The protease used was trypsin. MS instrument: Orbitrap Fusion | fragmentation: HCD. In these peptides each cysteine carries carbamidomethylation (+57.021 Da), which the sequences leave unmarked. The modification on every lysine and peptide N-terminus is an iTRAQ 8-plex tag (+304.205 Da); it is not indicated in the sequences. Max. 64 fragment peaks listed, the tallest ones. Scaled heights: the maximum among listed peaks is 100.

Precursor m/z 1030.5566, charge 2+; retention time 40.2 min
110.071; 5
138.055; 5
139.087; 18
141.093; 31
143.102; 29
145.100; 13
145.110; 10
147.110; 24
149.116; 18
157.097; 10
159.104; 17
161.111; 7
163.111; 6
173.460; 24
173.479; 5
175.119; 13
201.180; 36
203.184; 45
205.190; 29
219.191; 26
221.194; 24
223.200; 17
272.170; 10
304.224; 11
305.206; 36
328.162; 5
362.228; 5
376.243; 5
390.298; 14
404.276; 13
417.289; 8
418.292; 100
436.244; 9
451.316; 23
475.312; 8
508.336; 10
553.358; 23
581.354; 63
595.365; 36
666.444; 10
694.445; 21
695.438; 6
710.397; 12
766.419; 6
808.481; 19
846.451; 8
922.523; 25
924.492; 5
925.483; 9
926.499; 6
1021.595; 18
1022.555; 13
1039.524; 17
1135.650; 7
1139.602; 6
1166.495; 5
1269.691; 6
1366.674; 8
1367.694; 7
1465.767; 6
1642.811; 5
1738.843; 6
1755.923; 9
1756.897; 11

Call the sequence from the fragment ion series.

At charge 2+, a precursor m/z of 1030.5566 gives a neutral mass of 2059.099 Da.

With water plus a proton (19.018) as the starting point, the y ladder from the C-terminus reads:
y1 451.316: +432.298 = K(+304.21)
y2 508.336: +57.020 = G
y3 595.365: +87.029 = S
y4 710.397: +115.032 = D
y6 925.483: +215.086 = maybe N + T, or Q + S; order not shown
y7 1039.524: +114.041 = N
y 1366.674: +327.150 = a gap, left open
y 1642.811: +276.137 = maybe L/I + Y; order not shown
What remains between the final y ion and the whole peptide (MH+)? 417.29 = L/I with the terminal +304.21

b-ion series, N-terminus onward, starting at 1.007 (a proton):
b1 418.292: +417.285 = L/I with the terminal +304.21
b2 581.354: +163.062 = Y
b3 694.445: +113.091 = L/I
b4 808.481: +114.036 = N
b5 922.523: +114.042 = N
b6 1021.595: +99.072 = V
b7 1135.650: +114.055 = N
b 1465.767: +330.117 = a gap, left open
Step from the last b ion to MH+ less water: 576.33 = a gap, left open

Result: LYLNNVN[215.086 Da]DSGK, incomplete where a mass is shown. L stands for leucine or isoleucine, which have the same mass.

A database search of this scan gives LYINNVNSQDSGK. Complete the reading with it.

215.086 Da is SQ, whose residues add up to 215.091.
Whole peptide: calculated 2059.116 Da, measured 2059.099.

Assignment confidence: secure
Peak identities:
| m/z | ion |
|---|---|
| 328.162 | internal NNV |
| 390.298 | a1 |
| 418.292 | b1 |
| 451.316 | y1 |
| 508.336 | y2 |
| 553.358 | a2 |
| 581.354 | b2 |
| 595.365 | y3 |
| 666.444 | a3 |
| 694.445 | b3 |
| 710.397 | y4 |
| 808.481 | b4 |
| 922.523 | b5 |
| 925.483 | y6 |
| 1021.595 | b6 |
| 1039.524 | y7 |
| 1135.650 | b7 |
| 1366.674 | y10 |
| 1465.767 | b10 |
| 1642.811 | y12 |